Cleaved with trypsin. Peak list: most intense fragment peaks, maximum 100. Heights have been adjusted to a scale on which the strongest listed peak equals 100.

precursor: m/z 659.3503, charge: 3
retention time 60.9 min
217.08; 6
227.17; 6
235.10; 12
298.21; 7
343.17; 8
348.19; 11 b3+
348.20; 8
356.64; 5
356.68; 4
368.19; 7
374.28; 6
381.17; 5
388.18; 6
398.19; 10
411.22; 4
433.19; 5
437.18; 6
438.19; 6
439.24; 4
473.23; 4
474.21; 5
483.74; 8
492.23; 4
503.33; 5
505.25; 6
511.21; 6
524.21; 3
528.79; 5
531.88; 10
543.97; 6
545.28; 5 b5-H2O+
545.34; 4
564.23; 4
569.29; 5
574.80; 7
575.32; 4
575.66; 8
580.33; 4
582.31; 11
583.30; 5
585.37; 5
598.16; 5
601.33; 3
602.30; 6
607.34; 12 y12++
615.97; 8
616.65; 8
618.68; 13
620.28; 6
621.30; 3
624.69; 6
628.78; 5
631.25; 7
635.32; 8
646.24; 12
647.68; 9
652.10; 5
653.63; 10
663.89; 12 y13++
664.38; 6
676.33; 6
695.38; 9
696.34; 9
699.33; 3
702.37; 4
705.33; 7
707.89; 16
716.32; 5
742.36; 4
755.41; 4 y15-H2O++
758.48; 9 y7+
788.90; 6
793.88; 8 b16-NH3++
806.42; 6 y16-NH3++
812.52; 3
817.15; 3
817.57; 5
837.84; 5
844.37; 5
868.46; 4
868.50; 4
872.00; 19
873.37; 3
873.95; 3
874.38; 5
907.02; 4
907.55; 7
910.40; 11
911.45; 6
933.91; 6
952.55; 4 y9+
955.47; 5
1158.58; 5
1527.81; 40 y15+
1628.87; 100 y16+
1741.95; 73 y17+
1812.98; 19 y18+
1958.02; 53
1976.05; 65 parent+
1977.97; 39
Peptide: YALTNSLGFGGHNASLLIK (0.90)
Error: -12.0 ppm | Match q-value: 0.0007 | Measured neutral mass: 1975.029 Da | Stretches of unproven order: N5-S6, G8-G10, G11-H12, N13-K19